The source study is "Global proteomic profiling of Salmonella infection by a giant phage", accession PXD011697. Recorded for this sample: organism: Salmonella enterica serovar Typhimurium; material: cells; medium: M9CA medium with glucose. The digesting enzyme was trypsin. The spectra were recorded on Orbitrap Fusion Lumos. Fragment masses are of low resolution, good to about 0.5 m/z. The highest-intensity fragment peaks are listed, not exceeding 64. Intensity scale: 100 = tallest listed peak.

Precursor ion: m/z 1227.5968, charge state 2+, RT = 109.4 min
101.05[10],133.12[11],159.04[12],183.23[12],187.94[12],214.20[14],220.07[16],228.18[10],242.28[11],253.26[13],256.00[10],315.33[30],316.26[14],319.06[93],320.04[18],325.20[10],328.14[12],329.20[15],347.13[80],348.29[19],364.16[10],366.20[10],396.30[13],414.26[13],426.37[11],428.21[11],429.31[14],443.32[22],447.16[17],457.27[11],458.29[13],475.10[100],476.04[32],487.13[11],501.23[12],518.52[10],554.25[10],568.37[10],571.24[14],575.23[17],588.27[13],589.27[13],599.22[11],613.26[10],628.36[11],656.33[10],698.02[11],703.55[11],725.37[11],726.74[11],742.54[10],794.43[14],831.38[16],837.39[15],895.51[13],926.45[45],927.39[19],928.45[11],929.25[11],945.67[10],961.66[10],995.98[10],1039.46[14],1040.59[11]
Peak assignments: 220.07 y2; 575.23 y7; 926.45 y10; 1039.46 y11; 347.13 b2; 475.10 b3; 588.27 b4; 831.38 b7; 501.23 y6-17; 656.33 y8-18; 571.24 b4-17; 319.06 a2; 133.12 y1 or a1; 447.16 y5 or a3; 159.04 imm(W); 476.04 b3 M+1; 1040.59 y11 M+1
Putative peptide: C(cam)WQLGDANPILFIHDVGAGGLSN - 99%
Modified residues: carbamidomethylation on C1; Chemical formula: C109H164N30O33S; Monoisotopic mass: 2453.1798 Da; Precursor mass error: -0.3 ppm; Backbone bonds with an ion: 8 of 22; Specificity: one end was not made by the enzyme